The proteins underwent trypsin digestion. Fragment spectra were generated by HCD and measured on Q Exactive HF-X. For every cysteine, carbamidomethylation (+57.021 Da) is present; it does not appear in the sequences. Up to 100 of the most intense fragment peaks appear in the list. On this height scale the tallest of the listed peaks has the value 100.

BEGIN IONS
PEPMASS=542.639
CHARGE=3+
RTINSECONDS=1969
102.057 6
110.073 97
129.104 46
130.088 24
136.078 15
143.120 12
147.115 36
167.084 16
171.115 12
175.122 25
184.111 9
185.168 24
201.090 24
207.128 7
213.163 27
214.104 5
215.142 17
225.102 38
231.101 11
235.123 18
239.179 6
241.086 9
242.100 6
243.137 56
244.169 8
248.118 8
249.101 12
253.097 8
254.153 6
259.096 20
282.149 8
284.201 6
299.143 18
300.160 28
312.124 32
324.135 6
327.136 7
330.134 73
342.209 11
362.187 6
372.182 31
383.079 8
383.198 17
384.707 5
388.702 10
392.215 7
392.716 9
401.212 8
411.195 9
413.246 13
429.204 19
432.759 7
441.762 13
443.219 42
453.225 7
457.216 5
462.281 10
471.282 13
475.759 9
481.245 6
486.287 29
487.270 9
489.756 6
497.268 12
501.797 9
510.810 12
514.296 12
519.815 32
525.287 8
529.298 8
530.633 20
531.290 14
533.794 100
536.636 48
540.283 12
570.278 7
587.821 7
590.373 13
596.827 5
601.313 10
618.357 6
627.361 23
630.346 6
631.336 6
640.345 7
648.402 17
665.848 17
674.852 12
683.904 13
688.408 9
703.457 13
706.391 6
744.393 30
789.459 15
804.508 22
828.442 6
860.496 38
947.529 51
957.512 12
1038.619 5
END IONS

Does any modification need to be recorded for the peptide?
No.

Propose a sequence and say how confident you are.
QMITNPHTISSIKR (0.85)

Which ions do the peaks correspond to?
{"imm H": 110.07, "y1": 175.12, "b2-H2O": 242.10, "b8-H2O++": 453.23, "b4-NH3": 457.22, "y8-H2O++": 462.28, "y9-H2O++": 510.81, "y9++": 519.82, "precursor-H2O+++": 536.64, "b5-H2O": 570.28, "y5": 590.37, "y11-H2O++": 618.36, "y11++": 627.36, "y12++": 683.90, "y6": 703.46, "y7": 804.51, "y9": 1038.62}